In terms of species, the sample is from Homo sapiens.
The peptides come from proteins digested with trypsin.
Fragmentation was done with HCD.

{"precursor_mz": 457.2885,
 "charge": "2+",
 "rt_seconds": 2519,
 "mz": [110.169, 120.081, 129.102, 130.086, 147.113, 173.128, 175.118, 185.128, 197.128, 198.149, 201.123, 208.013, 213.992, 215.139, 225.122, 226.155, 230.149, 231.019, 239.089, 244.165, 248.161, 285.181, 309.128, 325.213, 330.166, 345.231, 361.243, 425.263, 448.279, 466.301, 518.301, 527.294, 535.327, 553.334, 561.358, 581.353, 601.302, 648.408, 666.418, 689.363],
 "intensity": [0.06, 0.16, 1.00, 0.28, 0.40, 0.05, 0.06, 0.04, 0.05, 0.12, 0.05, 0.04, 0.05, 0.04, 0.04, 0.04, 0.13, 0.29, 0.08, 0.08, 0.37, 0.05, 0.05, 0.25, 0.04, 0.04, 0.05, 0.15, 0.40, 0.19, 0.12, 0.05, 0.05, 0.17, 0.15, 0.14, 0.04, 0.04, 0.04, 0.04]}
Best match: (pyro)-QLKLSITK
Confidence: confident
Chemical formula: C42H76N10O12 | Intensity explained: 64% | Cleavages seen: 6 of 7 | Protein: Anamorsin (CIAPIN1, Q6FI81) | Position in protein: 173-180 | Taxon: Homo sapiens | Order taken from the database: Q1-L2
Annotated peaks: 129.102 -> y1-H2O; 130.086 -> y1-NH3; 147.113 -> y1; 173.128 -> int. LS-CO; 197.128 -> a2; 201.123 -> int. LS; 215.139 -> int. IT; 225.122 -> b2; 230.149 -> y2-H2O; 248.161 -> y2; 345.231 -> y6^2; 361.243 -> y3; 448.279 -> y4; 466.301 -> b4; 535.327 -> b5-H2O; 553.334 -> b5; 561.358 -> y5; 648.408 -> b6-H2O; 666.418 -> b6